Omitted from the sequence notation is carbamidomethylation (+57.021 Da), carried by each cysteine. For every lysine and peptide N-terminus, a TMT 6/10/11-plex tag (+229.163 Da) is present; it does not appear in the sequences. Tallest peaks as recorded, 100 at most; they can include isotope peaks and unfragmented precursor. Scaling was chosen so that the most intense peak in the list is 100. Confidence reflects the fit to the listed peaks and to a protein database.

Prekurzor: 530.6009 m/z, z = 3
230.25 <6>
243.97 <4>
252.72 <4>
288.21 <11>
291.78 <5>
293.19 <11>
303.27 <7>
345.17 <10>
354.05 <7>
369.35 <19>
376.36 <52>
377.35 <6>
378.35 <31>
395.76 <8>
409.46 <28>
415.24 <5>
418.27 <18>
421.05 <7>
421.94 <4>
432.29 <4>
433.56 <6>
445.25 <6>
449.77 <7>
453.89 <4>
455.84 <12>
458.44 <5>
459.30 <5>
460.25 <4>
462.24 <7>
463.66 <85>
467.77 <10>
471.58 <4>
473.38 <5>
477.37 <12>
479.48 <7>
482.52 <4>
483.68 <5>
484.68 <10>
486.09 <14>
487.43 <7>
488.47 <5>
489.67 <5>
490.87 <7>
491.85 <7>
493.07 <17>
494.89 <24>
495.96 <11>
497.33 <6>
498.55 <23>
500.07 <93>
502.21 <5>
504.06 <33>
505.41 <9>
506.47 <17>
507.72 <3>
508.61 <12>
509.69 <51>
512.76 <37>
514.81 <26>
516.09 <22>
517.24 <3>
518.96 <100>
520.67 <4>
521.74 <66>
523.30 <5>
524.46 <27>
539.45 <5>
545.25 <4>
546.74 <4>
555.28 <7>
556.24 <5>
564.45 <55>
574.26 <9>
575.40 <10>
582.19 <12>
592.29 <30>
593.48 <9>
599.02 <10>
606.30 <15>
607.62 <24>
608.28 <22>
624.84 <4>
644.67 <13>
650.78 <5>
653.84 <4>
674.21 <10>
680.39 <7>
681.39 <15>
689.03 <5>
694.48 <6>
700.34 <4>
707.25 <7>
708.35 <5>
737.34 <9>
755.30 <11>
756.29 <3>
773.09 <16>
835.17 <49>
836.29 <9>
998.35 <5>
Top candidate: CSETQYESK
Estimated confidence: 99%
Chemical formula: C61[13C]8H110N14[15N]2O24S | Error: +0.0 ppm | Explained intensity: 30% | Bonds covered: 7 of 8 | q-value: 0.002 | Protein match: 14-3-3 protein gamma (YWHAG, P61981) | Species: Homo sapiens | Precursor neutral mass: 1588.781 Da | Order not fixed by the main ion series: C1-S2
What each peak is:
- b4-H2O++, 345.17
- y1+, 376.36
- y1+ isotope, 377.35
- y4++, 378.35
- b5++, 418.27
- b2+, 477.37
- y6++, 493.07
- b6++, 500.07
- b7++, 564.45
- y3-H2O+, 574.26
- y3-NH3+, 575.40
- y3+, 592.29
- y3+ isotope, 593.48
- b3+, 606.30
- b4+, 707.25
- y4+, 755.30
- y4+ isotope, 756.29
- b5+, 835.17
- b5+ isotope, 836.29
- b6+, 998.35

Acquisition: Organism: Homo sapiens. Sample conditions: run type: fraction series; material: hiPSC-derived pancreatic endocrine cells and adult pancreatic islets (mixed in TMT pool); extract: basic pH reversed-phase peptide fraction. Digestion: trypsin. MS/MS on Orbitrap Fusion, fragmentation by CID. Fragment tolerance: 0.5 m/z.